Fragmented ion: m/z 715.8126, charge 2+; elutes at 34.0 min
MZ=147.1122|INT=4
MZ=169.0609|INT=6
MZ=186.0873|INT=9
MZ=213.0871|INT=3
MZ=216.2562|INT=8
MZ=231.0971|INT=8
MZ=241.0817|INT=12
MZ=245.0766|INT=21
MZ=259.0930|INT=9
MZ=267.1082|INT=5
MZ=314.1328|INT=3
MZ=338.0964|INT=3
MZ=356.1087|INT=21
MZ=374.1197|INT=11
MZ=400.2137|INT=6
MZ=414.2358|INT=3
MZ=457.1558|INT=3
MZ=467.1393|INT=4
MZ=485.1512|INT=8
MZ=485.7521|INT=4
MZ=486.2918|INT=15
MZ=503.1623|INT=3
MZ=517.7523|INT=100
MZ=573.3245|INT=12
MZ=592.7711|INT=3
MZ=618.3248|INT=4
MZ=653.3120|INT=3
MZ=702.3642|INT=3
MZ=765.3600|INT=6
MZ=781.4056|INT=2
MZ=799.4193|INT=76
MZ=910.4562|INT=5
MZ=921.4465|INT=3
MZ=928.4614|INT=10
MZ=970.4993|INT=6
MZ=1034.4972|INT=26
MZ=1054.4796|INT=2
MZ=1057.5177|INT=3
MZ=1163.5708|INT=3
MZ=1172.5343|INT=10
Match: EEDEEPESPLEK (99%)
Theoretical neutral mass: 1429.6096 Da
Precursor error: +0.7 ppm
Intensity explained: 54%
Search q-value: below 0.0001
From protein: Nuclear ubiquitous casein and cyclin-dependent kinase substrate 1 (NUCKS1, Q29S11)
Species: Bos taurus
Residues whose order the peaks leave open: P9-E11
Fragment assignments: y1 (147.1122) | y4 (486.2918) | y5 (573.3245) | y6 (702.3642) | y7 (799.4193) | y7(2+) (400.2137) | y8 (928.4614) | y10 (1172.5343) | b2 (259.0930) | b3 (374.1197) | b4 (503.1623) | y7-H2O (781.4056) | y8-H2O (910.4562) | b2-H2O (241.0817) | b3-H2O (356.1087) | b4-H2O (485.1512) | a2 (231.0971) | internal-ED (245.0766) | internal-PES (314.1328) | internal-PESPLE (653.3120)

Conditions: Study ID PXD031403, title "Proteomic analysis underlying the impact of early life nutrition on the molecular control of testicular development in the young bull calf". Species of origin: Bos taurus. Recorded for this sample: material: testes parenchyma. Cleavage enzyme: trypsin. Instrument used: Q Exactive. Fragmentation used: HCD.